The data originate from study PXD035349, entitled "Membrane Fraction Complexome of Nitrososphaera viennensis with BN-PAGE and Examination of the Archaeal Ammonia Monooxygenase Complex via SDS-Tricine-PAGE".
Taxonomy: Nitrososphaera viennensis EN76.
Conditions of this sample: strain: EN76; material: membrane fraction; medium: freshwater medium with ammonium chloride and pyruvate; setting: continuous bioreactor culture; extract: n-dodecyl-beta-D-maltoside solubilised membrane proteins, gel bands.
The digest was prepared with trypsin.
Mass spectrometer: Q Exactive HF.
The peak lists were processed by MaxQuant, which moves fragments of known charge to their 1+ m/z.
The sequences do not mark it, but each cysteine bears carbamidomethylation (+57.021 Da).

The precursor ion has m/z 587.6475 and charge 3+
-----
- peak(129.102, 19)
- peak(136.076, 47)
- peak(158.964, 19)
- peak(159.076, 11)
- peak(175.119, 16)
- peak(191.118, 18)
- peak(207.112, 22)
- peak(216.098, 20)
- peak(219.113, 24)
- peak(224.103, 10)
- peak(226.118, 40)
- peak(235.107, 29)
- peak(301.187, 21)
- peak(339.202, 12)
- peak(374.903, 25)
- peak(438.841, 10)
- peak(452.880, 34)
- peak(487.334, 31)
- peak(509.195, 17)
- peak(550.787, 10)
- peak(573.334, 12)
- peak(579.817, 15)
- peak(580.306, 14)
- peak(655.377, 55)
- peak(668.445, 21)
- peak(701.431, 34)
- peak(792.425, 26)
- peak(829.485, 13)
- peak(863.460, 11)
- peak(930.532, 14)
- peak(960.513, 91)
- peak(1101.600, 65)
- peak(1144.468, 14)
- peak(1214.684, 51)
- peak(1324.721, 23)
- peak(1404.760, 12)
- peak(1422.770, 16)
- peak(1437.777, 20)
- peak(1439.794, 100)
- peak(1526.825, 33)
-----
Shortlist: unknown